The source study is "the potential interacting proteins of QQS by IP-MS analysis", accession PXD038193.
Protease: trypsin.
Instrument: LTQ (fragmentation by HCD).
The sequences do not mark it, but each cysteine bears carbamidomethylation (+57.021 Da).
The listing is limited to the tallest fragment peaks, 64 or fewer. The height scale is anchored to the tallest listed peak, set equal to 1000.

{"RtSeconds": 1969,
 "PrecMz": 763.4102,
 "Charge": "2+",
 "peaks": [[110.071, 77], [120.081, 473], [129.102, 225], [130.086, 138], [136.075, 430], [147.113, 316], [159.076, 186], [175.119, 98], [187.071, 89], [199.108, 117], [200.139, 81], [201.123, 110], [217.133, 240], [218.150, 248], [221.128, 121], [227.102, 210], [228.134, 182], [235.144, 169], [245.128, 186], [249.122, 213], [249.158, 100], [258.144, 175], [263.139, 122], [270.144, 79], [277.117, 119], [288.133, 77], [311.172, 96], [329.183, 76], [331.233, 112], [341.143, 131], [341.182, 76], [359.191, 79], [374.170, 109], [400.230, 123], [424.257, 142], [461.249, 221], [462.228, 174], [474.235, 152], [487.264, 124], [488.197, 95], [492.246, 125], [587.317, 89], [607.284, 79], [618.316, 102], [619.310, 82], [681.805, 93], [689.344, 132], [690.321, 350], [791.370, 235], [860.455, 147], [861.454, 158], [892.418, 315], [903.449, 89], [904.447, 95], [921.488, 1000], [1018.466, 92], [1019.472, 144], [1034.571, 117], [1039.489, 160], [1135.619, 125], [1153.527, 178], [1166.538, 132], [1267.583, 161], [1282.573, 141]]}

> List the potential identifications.
GGIYTLPSHLSPGAR
ID confidence: high, 99%

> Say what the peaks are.
y9 = 921.488; Y immonium = 136.075; y9++ = 461.249; b3 = 228.134; b5-H2O = 474.235; b5 = 492.246; y11 = 1135.619; y5 = 487.264; y4 = 400.230; y10 = 1034.571; y1 = 175.119; b6-H2O = 587.317; a3 = 200.139; H immonium = 110.071
Likely interfering peptide: FPENFTGCQDLAK, 2+, precursor 763.85. Ions: y1 = 147.113; y2 = 218.150; b2 = 245.128; y3 = 331.233; b3 = 374.170; y7 = 791.370; y8 = 892.418; y9 = 1039.489; y10 = 1153.527; y11 = 1282.573